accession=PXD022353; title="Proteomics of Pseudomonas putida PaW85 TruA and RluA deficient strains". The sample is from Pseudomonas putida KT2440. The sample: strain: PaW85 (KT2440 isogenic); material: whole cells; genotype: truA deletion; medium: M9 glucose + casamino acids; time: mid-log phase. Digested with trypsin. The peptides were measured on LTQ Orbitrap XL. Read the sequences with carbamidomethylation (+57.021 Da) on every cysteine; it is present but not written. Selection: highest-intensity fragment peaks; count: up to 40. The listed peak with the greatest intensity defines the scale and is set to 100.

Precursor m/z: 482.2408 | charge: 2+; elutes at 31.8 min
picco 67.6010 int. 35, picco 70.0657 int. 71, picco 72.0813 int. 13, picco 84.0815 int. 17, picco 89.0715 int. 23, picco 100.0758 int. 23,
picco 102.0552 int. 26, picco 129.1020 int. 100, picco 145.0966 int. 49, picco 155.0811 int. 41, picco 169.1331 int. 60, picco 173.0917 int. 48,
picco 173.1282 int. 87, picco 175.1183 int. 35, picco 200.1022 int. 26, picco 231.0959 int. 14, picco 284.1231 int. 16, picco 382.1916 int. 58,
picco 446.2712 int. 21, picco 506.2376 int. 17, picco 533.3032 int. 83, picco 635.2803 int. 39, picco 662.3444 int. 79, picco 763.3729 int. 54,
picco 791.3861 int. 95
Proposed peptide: ATEESGTIR
Match confidence: secure
PTMs: none
Molecular formula: C38H66N12O17
Calculated monoisotopic mass: 962.4669 Da
Precursor error: +0.2 ppm
Share of listed intensity explained: 45%
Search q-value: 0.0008
Source protein: Uncharacterized protein (PP_3611, Q88GV6)
Protein's organism: Pseudomonas putida
Precursor neutral mass: 962.467 Da
Annotation: 175.1183 = y1, 446.2712 = y4, 533.3032 = y5, 662.3444 = y6, 791.3861 = y7, 173.0917 = b2, 155.0811 = b2-H2O, 284.1231 = b3-H2O, 145.0966 = a2, 231.0959 = int(TE), 102.0552 = immonium E